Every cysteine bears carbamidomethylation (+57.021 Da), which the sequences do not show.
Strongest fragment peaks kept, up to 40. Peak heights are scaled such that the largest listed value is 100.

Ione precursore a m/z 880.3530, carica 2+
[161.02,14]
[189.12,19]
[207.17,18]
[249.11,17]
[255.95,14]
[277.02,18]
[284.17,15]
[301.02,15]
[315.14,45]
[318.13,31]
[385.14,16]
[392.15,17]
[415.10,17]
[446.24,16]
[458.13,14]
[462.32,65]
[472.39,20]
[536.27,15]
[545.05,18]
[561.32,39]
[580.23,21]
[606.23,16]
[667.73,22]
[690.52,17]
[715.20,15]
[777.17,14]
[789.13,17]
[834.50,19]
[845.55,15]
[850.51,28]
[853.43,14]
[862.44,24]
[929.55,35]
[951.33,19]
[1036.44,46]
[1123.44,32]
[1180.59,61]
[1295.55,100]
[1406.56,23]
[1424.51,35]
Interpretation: TSFEDGSGECEVFCK[Label:13C(6)15N(2)]
ID confidence: confident
Mods: a heavy SILAC label on K15
Elemental formula: C66[13C]6H106N16[15N]2O29S2
Precursor mass error: -2.4 ppm
Source protein: Heat shock 70 kDa protein 4L (HSPA4L, O95757)
Residues: 408-422
Protein's organism: Homo sapiens
Measured neutral mass: 1758.691 Da
Residues the ladder does not order: T1-S2, G8-E9, C14-K15
Peak identities:
| m/z | ion |
|---|---|
| 315.14 | y2 |
| 462.32 | y3 |
| 561.32 | y4 |
| 690.52 | y5 |
| 850.51 | y6 |
| 1036.44 | y8 |
| 1123.44 | y9 |
| 1180.59 | y10 |
| 1295.55 | y11 |
| 1424.51 | y12 |
| 189.12 | b2 |
| 580.23 | b5 |
| 1406.56 | y12-H2O |
| 318.13 | b3-H2O |
| 161.02 | a2 |

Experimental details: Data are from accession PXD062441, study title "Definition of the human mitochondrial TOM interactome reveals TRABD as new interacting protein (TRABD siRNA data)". The sample was sourced from Homo sapiens. Conditions of this sample: strain: HEK293 Flp-In T-REx; material: whole cell lysate; medium: SILAC DMEM high glucose with 10% dialyzed FBS; time: 72 h after siRNA transfection; silac mix: TRABD siRNA versus non-targeting siRNA. The protein sample was treated with trypsin for digestion. The mass spectrometer used was Orbitrap Ascend, with HCD as the fragmentation method. Expect fragment mass errors of up to 0.5 m/z.